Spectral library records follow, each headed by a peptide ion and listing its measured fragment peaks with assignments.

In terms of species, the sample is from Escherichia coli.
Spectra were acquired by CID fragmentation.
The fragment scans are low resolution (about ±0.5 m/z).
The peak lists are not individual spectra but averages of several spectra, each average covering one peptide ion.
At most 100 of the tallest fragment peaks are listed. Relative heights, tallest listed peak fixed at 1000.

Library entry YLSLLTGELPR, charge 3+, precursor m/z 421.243
136.10;37,171.20;23
187.10;27,193.20;20
199.20;73,204.10;20
209.30;29,219.20;21
227.20;57,229.20;19
249.20;178 [a2],250.20;28
261.20;18,272.30;142 [y2]
277.30;99 [b2 or y5-H2O(2+)],278.20;20
286.30;102 [y5(2+)],288.10;18
299.20;24,304.10;30
307.20;23,308.20;31
322.30;31,323.40;23
326.30;20,328.00;83
332.30;34,334.50;29
336.90;240 [y6(2+)],340.40;19
346.40;89 [b6(2+)],348.20;21
352.10;29,356.60;44
361.30;22,363.50;27
365.90;88 [b7-H2O(2+)],372.90;25
374.30;20,375.30;35
376.30;22,377.40;31
384.40;187 [y7-H2O(2+)],385.30;211 [y3]
386.30;41 [y3 isotope],387.40;23
390.40;60,391.30;59
393.30;89 [y7(2+)],394.60;48
397.10;27,430.50;45
439.20;100 [b8(2+)],440.80;63
459.30;40,460.50;41
468.40;24,472.20;93
472.80;23,475.40;45
477.40;36 [b4],480.30;24
484.40;1000 [y9-H2O(2+)],485.40;26
486.50;29,493.50;41
496.10;110 [b9(2+)],498.50;24
501.40;58,502.50;40
503.00;18,509.00;24
514.30;132 [y4],515.30;29 [y4 isotope]
517.30;23,531.70;43
538.20;30,539.70;50
540.90;321 [y10-H2O(2+)],544.40;27
562.30;24,565.30;35
571.30;241 [y5],572.20;76 [y5 isotope]
575.30;26,583.10;20
590.30;241 [b5],591.40;37 [b5 isotope]
614.50;171,615.40;105
672.40;66 [y6],673.50;62
678.30;22,682.30;24
691.50;101 [b6],692.50;20 [b6 isotope]
695.50;21,767.50;66
859.60;21,877.50;45 [b8]
Estimated confidence: near certain